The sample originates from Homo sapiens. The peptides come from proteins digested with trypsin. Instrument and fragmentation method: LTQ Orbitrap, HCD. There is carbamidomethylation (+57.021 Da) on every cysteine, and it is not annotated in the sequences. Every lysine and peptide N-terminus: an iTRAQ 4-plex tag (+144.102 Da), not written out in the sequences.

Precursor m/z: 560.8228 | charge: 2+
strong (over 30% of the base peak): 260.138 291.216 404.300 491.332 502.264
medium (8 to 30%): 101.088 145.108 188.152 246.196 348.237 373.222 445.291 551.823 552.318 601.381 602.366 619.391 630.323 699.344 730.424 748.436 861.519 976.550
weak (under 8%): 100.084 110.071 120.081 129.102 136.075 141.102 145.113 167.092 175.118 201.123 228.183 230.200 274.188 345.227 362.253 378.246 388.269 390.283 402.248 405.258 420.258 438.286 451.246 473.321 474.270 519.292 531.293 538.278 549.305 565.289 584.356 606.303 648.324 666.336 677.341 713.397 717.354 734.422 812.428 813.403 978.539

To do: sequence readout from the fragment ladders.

The neutral mass calculated from the precursor m/z 560.8228 and charge 2+ is 1119.631 Da.

y series | from C-terminus | start H2O + H+ (19.018):
y1 291.216: +272.198 = K(+144.10)
y2 404.300: +113.084 = L/I
y3 491.332: +87.032 = S
y4 619.391: +128.059 = Q
y5 748.436: +129.045 = E
y6 861.519: +113.083 = L/I
From the last y ion to the whole peptide (MH+): 259.12 = D with the terminal +144.10

From a start of one proton (1.007), the b ions read from the N-terminal end:
b1 260.138: +259.131 = D with the terminal +144.10
b2 373.222: +113.084 = L/I
b3 502.264: +129.042 = E
b4 630.323: +128.059 = Q
b5 717.354: +87.031 = S
From: last b ion; to: whole peptide (MH+ - H2O); difference: 385.27 = maybe K(+144.10) + L/I; order not shown

DIEQSIK matches; calculated mass 1119.638 Da. The ladders do not distinguish L from I.

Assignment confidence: secure
Marked peaks: 201.123: internal SI; 260.138: b1; 274.188: y1-NH3; 291.216: y1; 345.227: a2; 373.222: b2; 404.300: y2; 473.321: y3-H2O; 474.270: a3; 491.332: y3; 502.264: b3; 551.823: precursor-H2O^2; 552.318: precursor-NH3^2; 601.381: y4-H2O; 602.366: y4-NH3; 619.391: y4; 630.323: b4; 699.344: b5-H2O; 717.354: b5; 730.424: y5-H2O; 748.436: y5; 812.428: b6-H2O; 861.519: y6